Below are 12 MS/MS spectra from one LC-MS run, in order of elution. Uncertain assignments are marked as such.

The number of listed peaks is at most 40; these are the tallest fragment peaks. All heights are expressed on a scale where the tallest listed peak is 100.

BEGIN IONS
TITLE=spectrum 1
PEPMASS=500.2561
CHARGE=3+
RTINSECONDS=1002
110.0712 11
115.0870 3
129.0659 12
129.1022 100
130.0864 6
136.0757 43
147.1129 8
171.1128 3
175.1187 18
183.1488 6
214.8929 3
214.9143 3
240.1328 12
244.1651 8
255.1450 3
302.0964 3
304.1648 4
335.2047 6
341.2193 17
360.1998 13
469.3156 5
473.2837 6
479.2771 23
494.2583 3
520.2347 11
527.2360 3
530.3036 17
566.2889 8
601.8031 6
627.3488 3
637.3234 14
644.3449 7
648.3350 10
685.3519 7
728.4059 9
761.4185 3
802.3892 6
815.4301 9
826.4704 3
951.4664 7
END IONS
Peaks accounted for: 147.1129 [y1 +K], 244.1651 [y2 +P], 341.2193 [y3 +P], 171.1128 [y3^2+], 469.3156 [y4 +K], 826.4704 [y8], 685.3519 [y13^2+], 129.0659 [b2 +GA], 129.1022 [y1-H2O], 130.0864 [y1-NH3]
First choice: GAGDEIEKGGDKPPK picked at isotope +1 - high
Modified residues: none | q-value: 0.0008 | Neutral mass: 1497.746 Da (M+1 peak)

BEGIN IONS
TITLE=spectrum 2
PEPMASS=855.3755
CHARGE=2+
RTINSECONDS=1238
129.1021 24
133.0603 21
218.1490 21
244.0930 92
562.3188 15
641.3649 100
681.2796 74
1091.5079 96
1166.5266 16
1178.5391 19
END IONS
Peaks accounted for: 218.1490 [y2 +AK], 562.3188 [y5 +KTD], 1091.5079 [y10], 1178.5391 [y11 +S], 244.0930 [b2 +DQ], 129.1021 [y1-H2O]
First choice: DQTDASPMEGDKTDAK picked at isotope +1 - high
Modified residues: none | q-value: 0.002 | Neutral mass: 1708.736 Da (M+1 peak)

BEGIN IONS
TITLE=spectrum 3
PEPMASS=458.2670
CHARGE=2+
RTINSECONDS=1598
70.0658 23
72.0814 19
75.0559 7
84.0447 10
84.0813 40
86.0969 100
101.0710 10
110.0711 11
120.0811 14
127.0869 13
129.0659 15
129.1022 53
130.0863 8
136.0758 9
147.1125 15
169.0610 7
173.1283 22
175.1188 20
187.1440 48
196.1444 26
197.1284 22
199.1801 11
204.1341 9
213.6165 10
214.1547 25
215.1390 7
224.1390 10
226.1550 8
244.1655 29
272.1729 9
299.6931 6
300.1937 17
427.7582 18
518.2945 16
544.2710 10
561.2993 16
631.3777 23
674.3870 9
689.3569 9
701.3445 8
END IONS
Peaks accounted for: 147.1125 [y1 +K], 204.1341 [y2 +G], 561.2993 [y5 +GEK[Carbamyl]], 674.3870 [y6 +L], 129.1022 [y1-H2O], 130.0863 [y1-NH3], 544.2710 [y5-NH3], 224.1390 [b2-H2O], 101.0710 [a1], 214.1547 [a2], 84.0447 [imm. E-H2O], 84.0813 [imm. K-NH3], 86.0969 [imm. L/I]
First choice: QILGEK[Carbamyl]GK - moderate
Neutral mass: 914.519 Da

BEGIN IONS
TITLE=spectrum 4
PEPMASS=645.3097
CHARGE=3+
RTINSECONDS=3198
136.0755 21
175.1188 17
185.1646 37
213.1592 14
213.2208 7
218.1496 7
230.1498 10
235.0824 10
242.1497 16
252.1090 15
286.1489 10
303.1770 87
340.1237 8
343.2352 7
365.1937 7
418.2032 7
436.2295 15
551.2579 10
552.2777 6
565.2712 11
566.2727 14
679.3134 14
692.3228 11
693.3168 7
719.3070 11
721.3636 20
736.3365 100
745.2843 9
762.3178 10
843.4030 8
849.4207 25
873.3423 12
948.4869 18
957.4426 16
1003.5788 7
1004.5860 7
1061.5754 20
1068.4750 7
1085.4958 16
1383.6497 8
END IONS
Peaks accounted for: 175.1188 [y1 +R], 1383.6497 [y11], 692.3228 [y11^2+], 365.1937 [y6-NH3^2+], 136.0755 [imm. Y]
First choice: YSQVAPMDMYKEVNTR picked at isotope +2 - very low
Neutral mass: 1932.907 Da (M+2 peak)

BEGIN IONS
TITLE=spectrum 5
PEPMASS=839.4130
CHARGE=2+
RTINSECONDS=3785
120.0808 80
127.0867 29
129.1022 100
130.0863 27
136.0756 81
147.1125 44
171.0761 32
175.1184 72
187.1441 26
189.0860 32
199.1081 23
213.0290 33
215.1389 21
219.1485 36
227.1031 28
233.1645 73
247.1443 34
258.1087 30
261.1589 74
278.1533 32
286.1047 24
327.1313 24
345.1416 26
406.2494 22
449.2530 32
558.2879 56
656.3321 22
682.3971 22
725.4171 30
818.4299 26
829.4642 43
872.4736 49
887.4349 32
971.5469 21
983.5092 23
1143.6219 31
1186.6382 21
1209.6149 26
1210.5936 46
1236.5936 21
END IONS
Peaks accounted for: nothing assigned
First choice: none found
Neutral mass: 1676.811 Da

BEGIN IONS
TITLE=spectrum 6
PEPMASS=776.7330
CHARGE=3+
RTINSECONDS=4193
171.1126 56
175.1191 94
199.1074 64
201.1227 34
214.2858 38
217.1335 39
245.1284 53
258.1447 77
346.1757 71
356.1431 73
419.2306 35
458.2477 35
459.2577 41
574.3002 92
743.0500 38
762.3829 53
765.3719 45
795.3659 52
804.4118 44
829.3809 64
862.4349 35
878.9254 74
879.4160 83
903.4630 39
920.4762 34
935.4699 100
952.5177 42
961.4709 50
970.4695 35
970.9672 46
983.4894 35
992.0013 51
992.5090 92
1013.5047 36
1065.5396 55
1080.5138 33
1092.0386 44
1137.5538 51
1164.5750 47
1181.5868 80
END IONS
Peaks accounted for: 574.3002 [y10^2+], 829.3809 [y15^2+], 878.9254 [y16^2+ +V], 935.4699 [y17^2+ +L], 992.0013 [y18^2+ +L], 1065.5396 [y19^2+ +F], 199.1074 [b2 +TP], 346.1757 [b3 +F], 459.2577 [b4 +L], 1181.5868 [b11], 970.4695 [b18^2+], 258.1447 [y2-H2O], 983.4894 [y18-NH3^2+], 961.4709 [b18-H2O^2+], 171.1126 [a2], 217.1335 [int. PF-CO], 245.1284 [int. PF], 970.9672 [b18^2+ M+1], 992.5090 [y18^2+ M+1]
First choice: TPFLLVGTQSDLRDDASTIEK + a sodium ion in place of a proton (+21.982 Da) (site open) - low
Neutral mass: 2327.177 Da

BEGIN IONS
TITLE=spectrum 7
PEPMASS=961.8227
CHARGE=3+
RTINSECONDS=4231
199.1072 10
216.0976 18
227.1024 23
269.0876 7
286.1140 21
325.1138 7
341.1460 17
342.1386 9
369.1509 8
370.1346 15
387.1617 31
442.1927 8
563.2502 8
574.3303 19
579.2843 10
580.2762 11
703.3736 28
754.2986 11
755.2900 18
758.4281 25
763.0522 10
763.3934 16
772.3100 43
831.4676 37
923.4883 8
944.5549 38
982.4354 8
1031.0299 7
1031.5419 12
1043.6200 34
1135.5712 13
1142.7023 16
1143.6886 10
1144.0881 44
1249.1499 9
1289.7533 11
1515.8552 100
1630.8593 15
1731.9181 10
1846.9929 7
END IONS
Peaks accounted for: nothing assigned
First choice: unassigned
Neutral mass: 2882.446 Da

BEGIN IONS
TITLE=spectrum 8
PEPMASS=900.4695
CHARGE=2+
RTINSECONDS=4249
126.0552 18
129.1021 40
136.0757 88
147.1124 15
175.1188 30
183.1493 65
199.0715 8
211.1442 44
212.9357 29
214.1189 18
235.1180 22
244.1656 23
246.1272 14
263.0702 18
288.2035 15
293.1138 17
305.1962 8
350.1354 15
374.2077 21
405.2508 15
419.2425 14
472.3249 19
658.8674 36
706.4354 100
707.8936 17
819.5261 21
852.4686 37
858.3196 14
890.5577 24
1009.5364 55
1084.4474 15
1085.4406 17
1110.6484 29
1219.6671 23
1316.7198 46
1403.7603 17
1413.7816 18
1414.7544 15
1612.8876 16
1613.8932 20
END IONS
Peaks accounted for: 147.1124 [y1 +K], 244.1656 [y2 +P], 1009.5364 [y8], 1219.6671 [y10 +PI], 1316.7198 [y11 +P], 658.8674 [y11^2+], 1413.7816 [y12 +P], 129.1021 [y1-H2O], 374.2077 [int. IPY], 405.2508 [int. PPPI], 136.0757 [imm. Y]
First choice: GDVNPPPIPYIYQTPK picked at isotope +1 - low; else GDVN[Deamidated]PPPIPYIYQTPK - low
The 1 Da shift has two readings: isotope or deamidation.
Neutral mass: 1798.924 Da (M+1 peak)

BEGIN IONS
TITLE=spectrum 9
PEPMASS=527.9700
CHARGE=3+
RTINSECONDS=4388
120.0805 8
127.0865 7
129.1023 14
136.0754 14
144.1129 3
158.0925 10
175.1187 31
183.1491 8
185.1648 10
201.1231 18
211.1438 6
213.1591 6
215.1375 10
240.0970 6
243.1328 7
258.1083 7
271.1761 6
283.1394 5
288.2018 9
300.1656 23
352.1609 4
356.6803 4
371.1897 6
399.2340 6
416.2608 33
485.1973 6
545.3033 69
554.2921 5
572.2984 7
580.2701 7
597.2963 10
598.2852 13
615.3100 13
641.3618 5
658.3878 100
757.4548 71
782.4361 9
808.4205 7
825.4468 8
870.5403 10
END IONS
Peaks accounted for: 175.1187 [y1 +R], 288.2018 [y2 +L], 416.2608 [y3 +Q], 545.3033 [y4 +E], 658.3878 [y5 +L], 757.4548 [y6 +V], 870.5403 [y7 +L], 300.1656 [b3 +AGK[Carbamyl]], 615.3100 [b6 +IDS], 356.6803 [b7^2+ +P], 825.4468 [b8 +L], 158.0925 [y1-NH3], 271.1761 [y2-NH3], 399.2340 [y3-NH3], 641.3618 [y5-NH3], 283.1394 [b3-NH3], 597.2963 [b6-H2O], 598.2852 [b6-NH3], 808.4205 [b8-NH3], 183.1491 [int. PL-CO], 185.1648 [int. LV-CO], 211.1438 [int. PL], 213.1591 [int. LV], 215.1375 [int. LE-CO], 240.0970 [int. EQ-H2O], 243.1328 [int. LE], 258.1083 [int. EQ], 371.1897 [int. LEQ]
First choice: AGK[Carbamyl]IDSPLVLEQLR - low; else [Carbamyl]-AGKIDSPLVLEQLR - low
The site of the modification is ambiguous.
Neutral mass: 1580.888 Da

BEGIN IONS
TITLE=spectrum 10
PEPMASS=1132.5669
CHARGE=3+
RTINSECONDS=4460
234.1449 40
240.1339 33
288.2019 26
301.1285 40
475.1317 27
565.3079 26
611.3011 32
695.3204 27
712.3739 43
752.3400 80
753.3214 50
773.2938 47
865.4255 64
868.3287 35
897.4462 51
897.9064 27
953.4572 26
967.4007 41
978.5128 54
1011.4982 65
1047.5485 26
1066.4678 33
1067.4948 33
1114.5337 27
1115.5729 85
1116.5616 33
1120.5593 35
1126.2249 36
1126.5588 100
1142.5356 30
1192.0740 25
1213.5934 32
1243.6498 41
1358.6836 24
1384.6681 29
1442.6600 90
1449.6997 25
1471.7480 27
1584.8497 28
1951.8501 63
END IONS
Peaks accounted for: 234.1449 [y2 +SK], 695.3204 [y7], 752.3400 [y8 +G], 865.4255 [y9 +I], 978.5128 [y10 +L], 1115.5729 [y11 +H], 1243.6498 [y12 +K], 1358.6836 [y13 +D], 1471.7480 [y14 +L], 1584.8497 [y15 +L], 611.3011 [b5-NH3], 953.4572 [b8-NH3], 1067.4948 [b18-H2O^2+], 1126.2249 [precursor-H2O^3+], 1126.5588 [precursor-NH3^3+]
First choice: QIEKELNDTC[Carbamidomethyl]HDVLDLLDKHLIGSSTGESK picked at isotope +1 - moderate; else QIEKELN[Deamidated]DTC[Carbamidomethyl]HDVLDLLDKHLIGSSTGESK - very low
The 1 Da shift has two readings: isotope or deamidation.
Neutral mass: 3394.679 Da (M+1 peak)

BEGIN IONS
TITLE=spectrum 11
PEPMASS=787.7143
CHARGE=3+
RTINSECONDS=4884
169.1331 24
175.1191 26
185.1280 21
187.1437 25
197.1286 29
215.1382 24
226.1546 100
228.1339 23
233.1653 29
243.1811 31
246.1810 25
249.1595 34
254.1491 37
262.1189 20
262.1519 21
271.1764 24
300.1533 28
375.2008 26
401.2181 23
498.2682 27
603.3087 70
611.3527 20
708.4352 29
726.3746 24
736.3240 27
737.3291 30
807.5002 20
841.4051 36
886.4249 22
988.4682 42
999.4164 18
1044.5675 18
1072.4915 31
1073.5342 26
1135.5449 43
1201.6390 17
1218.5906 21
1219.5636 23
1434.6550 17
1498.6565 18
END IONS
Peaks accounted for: 246.1810 [y2 +VK], 498.2682 [y4 +HD], 611.3527 [y5 +L], 726.3746 [y6 +D], 841.4051 [y7 +D], 988.4682 [y8 +F], 1135.5449 [y9 +F], 1498.6565 [y12 +SEM[Oxidation]], 271.1764 [b2 +K[Carbamyl]V], 1434.6550 [y12-CH4SO], 254.1491 [b2-NH3], 401.2181 [b3-NH3], 243.1811 [a2], 375.2008 [int. FLN]
First choice: K[Carbamyl]VFLNFASEM[Oxidation]FFDDLHDVK - low; else [Carbamyl]-KVFLNFASEM[Oxidation]FFDDLHDVK - very low
The site of the modification is ambiguous.
Neutral mass: 2360.121 Da

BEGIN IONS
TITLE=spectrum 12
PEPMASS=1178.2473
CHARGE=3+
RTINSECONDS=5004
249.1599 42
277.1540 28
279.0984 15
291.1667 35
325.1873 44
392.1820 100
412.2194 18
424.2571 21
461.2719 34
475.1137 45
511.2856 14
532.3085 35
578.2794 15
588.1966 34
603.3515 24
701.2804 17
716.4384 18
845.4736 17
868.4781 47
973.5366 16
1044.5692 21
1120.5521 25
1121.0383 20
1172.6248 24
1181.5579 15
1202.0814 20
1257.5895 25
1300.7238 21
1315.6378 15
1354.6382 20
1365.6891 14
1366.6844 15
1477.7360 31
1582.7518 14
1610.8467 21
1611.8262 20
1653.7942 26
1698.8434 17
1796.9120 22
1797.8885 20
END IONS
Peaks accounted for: 291.1667 [y3 +SGK], 461.2719 [y5 +GI], 532.3085 [y6 +A], 603.3515 [y7 +A], 716.4384 [y8 +L], 845.4736 [y9 +E], 973.5366 [y10 +Q], 1044.5692 [y11 +A], 1172.6248 [y12 +Q], 1300.7238 [y13 +K], 1610.8467 [y15 +YF], 1796.9120 [y17 +AN[Deamidated]], 1120.5521 [y22^2+], 1202.0814 [y23^2+ +Y], 1315.6378 [y25^2+ +VQ], 1477.7360 [y28^2+ +PNL], 277.1540 [b2 +LY], 392.1820 [b3 +D], 578.2794 [b5 +VS], 1257.5895 [y24-NH3^2+], 249.1599 [a2], 279.0984 [int. YD], 325.1873 [int. PNL], 412.2194 [int. SPNL], 424.2571 [int. PNLV]
First choice: LYDVSPNLVQYGAAEDAN[Deamidated]YFKQAQELAAGISGK picked at isotope +1 - high
Modified residues: deamidation on N18 | Neutral mass: 3531.720 Da (M+1 peak)

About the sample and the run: Material from Dreissena polymorpha was analysed. Digestion: trypsin. MS/MS acquired on Q Exactive.